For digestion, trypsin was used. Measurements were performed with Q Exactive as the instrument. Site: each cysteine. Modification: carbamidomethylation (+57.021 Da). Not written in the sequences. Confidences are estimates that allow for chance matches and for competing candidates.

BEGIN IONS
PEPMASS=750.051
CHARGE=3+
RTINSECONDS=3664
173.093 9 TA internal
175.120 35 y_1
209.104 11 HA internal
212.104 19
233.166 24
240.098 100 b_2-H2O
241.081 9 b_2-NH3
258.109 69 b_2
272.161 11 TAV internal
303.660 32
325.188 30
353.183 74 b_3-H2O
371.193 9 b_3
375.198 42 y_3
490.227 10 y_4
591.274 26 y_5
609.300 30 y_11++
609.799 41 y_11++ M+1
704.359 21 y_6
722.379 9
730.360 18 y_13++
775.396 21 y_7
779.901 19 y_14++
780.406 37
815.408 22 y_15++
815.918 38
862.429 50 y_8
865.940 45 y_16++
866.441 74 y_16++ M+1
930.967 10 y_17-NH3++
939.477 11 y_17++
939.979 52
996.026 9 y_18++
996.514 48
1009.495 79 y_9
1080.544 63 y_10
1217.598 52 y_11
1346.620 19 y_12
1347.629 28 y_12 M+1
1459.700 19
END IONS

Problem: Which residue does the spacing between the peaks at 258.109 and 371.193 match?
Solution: Gap 113.084: leucine or isoleucine (L/I), residue mass 113.084.

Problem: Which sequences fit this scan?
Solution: EQLFTAVLEHAFSALTDAER
How sure: firm, 99%
Alternative assignments: none

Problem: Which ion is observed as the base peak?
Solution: The ion at m/z 240.098 is b_2-H2O, corresponding to the first 2 residues (EQ), charge 1+ after loss of water.

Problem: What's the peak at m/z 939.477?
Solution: m/z 939.477, ion y_17++, the last 17 residues (FTAVLEHAFSALTDAER), charge 2+.